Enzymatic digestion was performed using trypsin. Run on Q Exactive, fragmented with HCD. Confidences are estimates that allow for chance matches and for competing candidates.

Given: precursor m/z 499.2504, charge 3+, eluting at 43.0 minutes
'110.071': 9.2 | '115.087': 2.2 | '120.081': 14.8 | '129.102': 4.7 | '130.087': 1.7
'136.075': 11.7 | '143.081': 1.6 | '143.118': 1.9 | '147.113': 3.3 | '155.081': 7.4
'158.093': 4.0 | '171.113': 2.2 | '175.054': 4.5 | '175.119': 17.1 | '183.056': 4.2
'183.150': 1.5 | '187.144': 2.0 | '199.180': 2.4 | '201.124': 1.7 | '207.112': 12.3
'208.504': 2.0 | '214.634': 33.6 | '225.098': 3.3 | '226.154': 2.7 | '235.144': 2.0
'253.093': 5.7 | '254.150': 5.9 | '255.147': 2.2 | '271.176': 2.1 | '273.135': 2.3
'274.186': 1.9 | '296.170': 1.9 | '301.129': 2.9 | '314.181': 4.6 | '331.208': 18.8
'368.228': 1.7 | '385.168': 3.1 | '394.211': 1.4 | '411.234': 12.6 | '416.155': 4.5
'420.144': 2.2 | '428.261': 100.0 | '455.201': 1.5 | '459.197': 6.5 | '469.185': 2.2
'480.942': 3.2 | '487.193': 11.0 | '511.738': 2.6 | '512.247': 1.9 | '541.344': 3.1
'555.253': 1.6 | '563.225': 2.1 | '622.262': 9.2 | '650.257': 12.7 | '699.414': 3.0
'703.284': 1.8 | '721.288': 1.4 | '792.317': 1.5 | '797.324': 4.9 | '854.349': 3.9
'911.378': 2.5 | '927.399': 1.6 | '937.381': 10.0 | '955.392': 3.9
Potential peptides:
* SFDHYFGTLPGVR 0.99
PTMs: none
Chemical formula: C70H98N18O19
Precursor mass error: +2.5 ppm
Bond coverage: 9 of 12
Annotated peaks:
y1+ 175.119
y2+ 274.186
y3+ 331.208
y4+ 428.261
y4++ 214.634
y5+ 541.344
y5++ 271.176
y7+ 699.414
b4+ 487.193
b5+ 650.257
b6+ 797.324
b7+ 854.349
b8+ 955.392
y1-NH3+ 158.093
y3-NH3+ 314.181
y4-NH3+ 411.234
b4-H2O+ 469.185
b8-H2O+ 937.381
a2+ 207.112
a4+ 459.197
a5+ 622.262
a8+ 927.399
int. PG 155.081
int. DH-CO 225.098
int. DH 253.093
int. PGV 254.150
int. HY-CO 273.135
int. HY 301.129
int. DHY 416.155
int. FDHY 563.225
Imm-H 110.071
Imm-F 120.081
Imm-Y 136.075